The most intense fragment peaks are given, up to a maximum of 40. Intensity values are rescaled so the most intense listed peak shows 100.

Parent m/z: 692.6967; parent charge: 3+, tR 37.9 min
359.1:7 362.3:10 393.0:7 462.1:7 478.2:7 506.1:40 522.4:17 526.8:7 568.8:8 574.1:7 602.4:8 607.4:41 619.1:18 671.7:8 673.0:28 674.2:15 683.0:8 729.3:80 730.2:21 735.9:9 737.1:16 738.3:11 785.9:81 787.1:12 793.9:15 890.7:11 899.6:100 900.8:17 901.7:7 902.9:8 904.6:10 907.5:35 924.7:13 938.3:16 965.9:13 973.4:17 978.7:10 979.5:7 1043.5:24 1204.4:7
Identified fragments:
1043.5 → y_11
522.4 → y_11(2+)
607.4 → y_13(2+)
673.0 → y_14(2+)
729.3 → y_15(2+)
785.9 → y_16(2+)
899.6 → y_18(2+)
973.4 → y_19(2+)
393.0 → b_3
506.1 → b_4
619.1 → b_5
900.8 → b_18(2+)
965.9 → b_19(2+)
478.2 → a_4
Putative peptide: MM[Oxidation]NLIIMGLPGAGKGTQAEK
Confidence: likely
Alternatives: M[Oxidation]MNLIIMGLPGAGKGTQAEK [unlikely]
The peaks do not settle the modification site.
Protein: Adenylate kinase (adk, A0A2T5IP74); Location: 1-20; Observed mass: 2075.068 Da

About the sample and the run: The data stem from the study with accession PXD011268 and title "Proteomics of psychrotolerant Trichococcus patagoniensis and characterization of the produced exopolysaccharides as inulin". Species sampled: Trichococcus patagoniensis. Sample details: strain: DSM 18806T; material: cells; treatment: growth at 30 °C; extract: French press lysate, in-gel tryptic digest; fraction: gel slice c. The proteins had been digested by trypsin. Data were collected with CID fragmentation on LTQ Orbitrap. The fragment scans are low resolution (about ±0.5 m/z).